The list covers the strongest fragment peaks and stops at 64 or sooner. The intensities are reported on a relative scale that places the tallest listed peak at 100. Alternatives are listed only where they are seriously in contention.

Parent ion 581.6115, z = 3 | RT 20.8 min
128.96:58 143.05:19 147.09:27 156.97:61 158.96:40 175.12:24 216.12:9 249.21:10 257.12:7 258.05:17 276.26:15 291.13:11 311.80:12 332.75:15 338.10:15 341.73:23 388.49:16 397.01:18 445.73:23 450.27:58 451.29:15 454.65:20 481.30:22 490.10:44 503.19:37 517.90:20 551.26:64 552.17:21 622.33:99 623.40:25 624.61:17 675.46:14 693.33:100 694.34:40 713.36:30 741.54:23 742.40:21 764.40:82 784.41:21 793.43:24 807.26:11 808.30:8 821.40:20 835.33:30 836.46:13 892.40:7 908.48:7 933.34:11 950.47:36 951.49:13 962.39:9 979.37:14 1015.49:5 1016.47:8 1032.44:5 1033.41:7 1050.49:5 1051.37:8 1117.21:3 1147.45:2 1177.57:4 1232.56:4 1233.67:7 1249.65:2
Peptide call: TGSQHGPQN(deam)AAAATFQR, probability 0.98
Mods: deamidation on N9; Formula: C72H111N25O26; Calculated monoisotopic mass: 1741.8132 Da; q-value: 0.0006; Neutral mass: 1741.813 Da; Stretches of unproven order: S3-H5, G6-Q8, F15-Q16
Fragment matches:
158.96 b2+
175.12 y1+
276.26 y4++
311.80 y5++
397.01 b8++
445.73 b9-H2O++
450.27 y3+
451.29 y3+ isotope
454.65 b9++
481.30 b10-H2O++
490.10 b10++
551.26 y4+
552.17 y4+ isotope
622.33 y5+
623.40 y5+ isotope
693.33 y6+
694.34 y6+ isotope
764.40 y7+
821.40 y16++
835.33 y8+
836.46 y8+ isotope
908.48 b9+
950.47 y9+
951.49 y9+ isotope
962.39 b10-NH3+
979.37 b10+
1032.44 b11-H2O+
1033.41 b11-NH3+
1050.49 b11+
1232.56 y12+

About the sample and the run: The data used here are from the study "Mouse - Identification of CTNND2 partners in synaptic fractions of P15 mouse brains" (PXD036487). Taxonomy: Mus musculus. Brain subcellular fractionation gave CHAPS-solubilised synaptic membranes; co-IP used anti-CTNND2 or IgG cross-linked to protein G magnetic beads; on-bead trypsin/LysC digestion; C18 StageTip desalting; LC-MS/MS on an Orbitrap Fusion. Sample details: strain: Swiss; material: brain synaptic membrane fraction; time: postnatal day 15. Cleaved with trypsin. Acquisition details: instrument Orbitrap Fusion, fragmentation HCD. Fragment m/z values are accurate only to about 0.5.